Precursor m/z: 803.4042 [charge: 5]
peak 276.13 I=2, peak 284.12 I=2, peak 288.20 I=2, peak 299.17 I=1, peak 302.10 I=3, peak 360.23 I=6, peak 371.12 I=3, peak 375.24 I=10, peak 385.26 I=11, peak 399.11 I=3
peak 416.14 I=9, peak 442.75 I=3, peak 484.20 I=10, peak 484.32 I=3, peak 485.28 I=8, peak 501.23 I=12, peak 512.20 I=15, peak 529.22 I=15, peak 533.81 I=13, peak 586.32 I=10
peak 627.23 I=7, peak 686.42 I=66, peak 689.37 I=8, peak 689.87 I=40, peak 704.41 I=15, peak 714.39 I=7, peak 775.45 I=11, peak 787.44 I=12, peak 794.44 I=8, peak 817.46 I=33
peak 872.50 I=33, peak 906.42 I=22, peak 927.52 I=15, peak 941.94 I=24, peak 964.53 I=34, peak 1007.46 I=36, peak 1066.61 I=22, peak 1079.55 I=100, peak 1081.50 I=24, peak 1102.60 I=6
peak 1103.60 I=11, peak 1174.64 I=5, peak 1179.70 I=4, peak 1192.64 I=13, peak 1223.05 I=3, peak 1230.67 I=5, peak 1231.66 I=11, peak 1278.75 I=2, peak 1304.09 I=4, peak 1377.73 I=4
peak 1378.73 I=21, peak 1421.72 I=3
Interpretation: EIDERNRPLSDEELDAMFPEGYKVLPPPAGYVPIR [0.90]
PTMs: none | Calculated mass: 4012.0041 Da | Matched intensity: 28% | Bond coverage: 13 of 34 | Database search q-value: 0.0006 | Protein: Splicing factor 3B subunit 1 (Sf3b1, Q99NB9) | Residues: 391-425 | Organism: Mus musculus | Stretches of unproven order: E1-D15, F18-Y22, V24-L25, G30-Y31, I34-R35
Matched peaks:
- b17++, 1007.46
- y8+, 872.50
- b16++, 941.94
- y10+, 1066.61
- b15++, 906.42
- y6+, 704.41
- y10++, 533.81
- y7+, 775.45
- y3+, 385.26
- y9++, 485.28
- b22++, 1304.09
- y4+, 484.32
- y12+, 1278.75
- y2+, 288.20
- internal PEG, 284.12

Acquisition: The sample was prepared from Mus musculus. Digestion protease: trypsin. Note that the data were acquired on Q Exactive HF-X with HCD fragmentation.